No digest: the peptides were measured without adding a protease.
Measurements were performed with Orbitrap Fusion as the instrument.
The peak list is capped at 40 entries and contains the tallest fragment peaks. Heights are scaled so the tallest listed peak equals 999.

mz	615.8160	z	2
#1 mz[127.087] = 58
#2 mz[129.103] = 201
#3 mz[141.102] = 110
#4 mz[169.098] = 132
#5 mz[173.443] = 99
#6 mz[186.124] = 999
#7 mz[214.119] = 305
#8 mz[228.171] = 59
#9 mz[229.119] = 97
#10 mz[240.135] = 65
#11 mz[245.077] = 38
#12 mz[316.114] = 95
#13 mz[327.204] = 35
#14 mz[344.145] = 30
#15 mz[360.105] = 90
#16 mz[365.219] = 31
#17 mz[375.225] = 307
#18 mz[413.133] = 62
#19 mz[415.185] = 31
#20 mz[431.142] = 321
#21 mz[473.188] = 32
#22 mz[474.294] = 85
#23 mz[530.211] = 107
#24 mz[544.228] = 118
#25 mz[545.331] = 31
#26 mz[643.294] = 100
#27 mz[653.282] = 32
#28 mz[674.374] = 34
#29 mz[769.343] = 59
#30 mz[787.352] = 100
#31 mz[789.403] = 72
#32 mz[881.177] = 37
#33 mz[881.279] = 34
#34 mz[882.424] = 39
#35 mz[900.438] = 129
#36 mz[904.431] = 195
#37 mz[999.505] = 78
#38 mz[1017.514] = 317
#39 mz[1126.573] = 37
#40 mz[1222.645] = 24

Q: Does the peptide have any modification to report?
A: No, none to report.

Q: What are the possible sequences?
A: NVIDDEAVKEV
Confidence in the match: secure

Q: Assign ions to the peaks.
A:
186.124  a2
214.119  b2
228.171  int(VK)
229.119  y2-H2O
245.077  int(DE)
316.114  int(DEA)
327.204  b3
344.145  int(IDD)
360.105  int(DDE)
375.225  y3
415.185  int(DEAV)
431.142  int(DDEA)
473.188  int(IDDE)
474.294  y4
545.331  y5
674.374  y6
789.403  y7
904.431  y8
999.505  y9-H2O
1017.514  y9

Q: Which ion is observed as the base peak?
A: The identity of the m/z 186.124 peak is a2: the first 2 residues (NV), charge 1+, minus CO.

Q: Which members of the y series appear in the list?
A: y3, y4, y5, y6, y7, y8 and y9.

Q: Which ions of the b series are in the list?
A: b2 and b3.

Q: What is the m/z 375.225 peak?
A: m/z 375.225 is due to y3, that is, the last 3 residues (KEV), charge 1+.